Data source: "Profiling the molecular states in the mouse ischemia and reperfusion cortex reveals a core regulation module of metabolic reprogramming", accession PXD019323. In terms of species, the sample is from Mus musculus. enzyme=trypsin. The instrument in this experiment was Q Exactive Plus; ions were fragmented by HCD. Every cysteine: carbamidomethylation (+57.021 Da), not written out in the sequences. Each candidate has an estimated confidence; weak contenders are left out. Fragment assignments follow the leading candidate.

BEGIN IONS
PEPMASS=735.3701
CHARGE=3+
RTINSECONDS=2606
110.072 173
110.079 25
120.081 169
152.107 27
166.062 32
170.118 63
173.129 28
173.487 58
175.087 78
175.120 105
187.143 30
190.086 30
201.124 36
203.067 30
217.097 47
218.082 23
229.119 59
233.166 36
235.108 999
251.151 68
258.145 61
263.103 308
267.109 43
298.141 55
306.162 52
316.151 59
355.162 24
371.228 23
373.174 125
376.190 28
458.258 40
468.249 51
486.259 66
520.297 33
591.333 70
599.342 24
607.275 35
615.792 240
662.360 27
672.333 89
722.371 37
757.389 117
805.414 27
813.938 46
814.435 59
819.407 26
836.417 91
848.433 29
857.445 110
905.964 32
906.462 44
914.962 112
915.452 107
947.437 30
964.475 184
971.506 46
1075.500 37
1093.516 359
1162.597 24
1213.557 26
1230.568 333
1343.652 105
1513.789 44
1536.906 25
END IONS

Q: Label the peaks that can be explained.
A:
  175.120 y1
  306.162 y2
  520.297 y3
  591.333 y4
  722.371 y5
  836.417 y6
  964.475 y7
  1093.516 y8
  1230.568 y9
  615.792 y9++
  1343.652 y10
  672.333 y10++
  1513.789 y12
  757.389 y12++
  813.938 y13++
  857.445 y14++
  914.962 y15++
  971.506 y16++
  263.103 b2
  376.190 b3
  947.437 y7-NH3
  1075.500 y8-H2O
  1213.557 y9-NH3
  607.275 y9-NH3++
  805.414 y13-NH3++
  848.433 y14-H2O++
  905.964 y15-H2O++
  906.462 y15-NH3++
  235.108 a2
  173.129 internal SL-CO
  201.124 internal SL
  203.067 internal DS
  229.119 internal ID
  251.151 internal LH
  258.145 internal SLG
  267.109 internal HE
  298.141 internal IDS-H2O
  316.151 internal IDS
  371.228 internal SLGL
  373.174 internal DSLG
  110.072 imm(H)
  120.081 imm(F)
  814.435 y13++ isotope

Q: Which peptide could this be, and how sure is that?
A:
  DFIDSLGLLHEQNMAK[+86.0368]MR - fairly high

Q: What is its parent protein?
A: Eukaryotic translation initiation factor 3 subunit M (Eif3m, Q99JX4), residues 261 to 278.

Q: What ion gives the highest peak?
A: For m/z 235.108, the assignment is a2: the first 2 residues (DF), charge 1+, minus CO.